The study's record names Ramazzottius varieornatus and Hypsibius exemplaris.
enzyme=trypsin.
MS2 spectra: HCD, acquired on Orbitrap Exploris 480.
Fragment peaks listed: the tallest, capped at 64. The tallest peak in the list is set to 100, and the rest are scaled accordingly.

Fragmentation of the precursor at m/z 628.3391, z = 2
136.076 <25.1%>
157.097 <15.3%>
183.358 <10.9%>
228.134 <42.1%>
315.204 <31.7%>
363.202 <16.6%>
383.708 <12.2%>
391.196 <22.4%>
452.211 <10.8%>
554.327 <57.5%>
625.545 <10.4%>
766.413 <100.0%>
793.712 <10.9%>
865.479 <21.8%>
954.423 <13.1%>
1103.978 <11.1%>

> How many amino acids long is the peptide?
The peptide has 13 residues.

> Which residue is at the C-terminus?
K, lysine.

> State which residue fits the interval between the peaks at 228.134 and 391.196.
gap=163.062; residue=tyrosine (Y); residue mass=163.063

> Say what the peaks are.
315.20 = y3+ | 554.33 = y6+ | 766.41 = y8+ | 383.71 = y8++ | 865.48 = y9+ | 157.10 = b2+ | 228.13 = b3+ | 391.20 = b4+ | 363.20 = a4+ | 452.21 = internal PDPAA | 136.08 = Imm-Y

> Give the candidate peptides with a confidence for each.
  GVAYVPDPAAPAK - 99%